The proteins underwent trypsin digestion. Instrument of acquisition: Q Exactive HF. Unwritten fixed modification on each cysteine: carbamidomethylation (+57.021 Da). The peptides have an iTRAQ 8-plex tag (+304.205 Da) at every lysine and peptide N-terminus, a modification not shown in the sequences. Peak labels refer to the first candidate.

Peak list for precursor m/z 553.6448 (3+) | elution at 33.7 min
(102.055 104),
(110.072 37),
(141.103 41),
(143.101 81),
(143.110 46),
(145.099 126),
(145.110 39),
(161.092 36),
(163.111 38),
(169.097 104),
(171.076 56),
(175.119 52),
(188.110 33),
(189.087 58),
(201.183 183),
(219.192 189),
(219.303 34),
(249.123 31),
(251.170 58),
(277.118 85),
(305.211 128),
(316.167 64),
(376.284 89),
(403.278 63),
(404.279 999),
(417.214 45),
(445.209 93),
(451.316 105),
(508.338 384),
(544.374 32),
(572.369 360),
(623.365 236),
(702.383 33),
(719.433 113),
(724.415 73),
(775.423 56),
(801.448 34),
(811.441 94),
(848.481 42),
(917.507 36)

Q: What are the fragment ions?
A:
* 404.279 = b1
* 508.338 = y2
* 572.369 = b3
* 623.365 = y3
* 305.211 = cleaved tag
* 719.433 = b4
* 451.316 = y1
* 102.055 = imm. E
* 169.097 = int. PA
* 811.441 = y5
* 445.209 = int. PAFE
* 376.284 = a1
* 277.118 = int. FE
* 724.415 = y4
* 316.167 = int. PAF
* 189.087 = int. ST
* 171.076 = int. ST-H2O
* 848.481 = b5
* 141.103 = int. PA-CO
* 917.507 = b6-H2O
* 161.092 = int. ST-CO
* 544.374 = a3
* 249.123 = int. FE-CO

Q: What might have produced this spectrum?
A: VPAFESTDGK
How sure: very high, 99%

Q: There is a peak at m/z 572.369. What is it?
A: The ion at m/z 572.369 is b3, corresponding to the first 3 residues (VPA), charge 1+.

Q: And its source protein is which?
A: Elongation factor 1-gamma (C7M84_022687, A0A3R7NDA8), residues 54 to 63.

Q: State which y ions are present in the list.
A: y1, y2, y3, y4 and y5.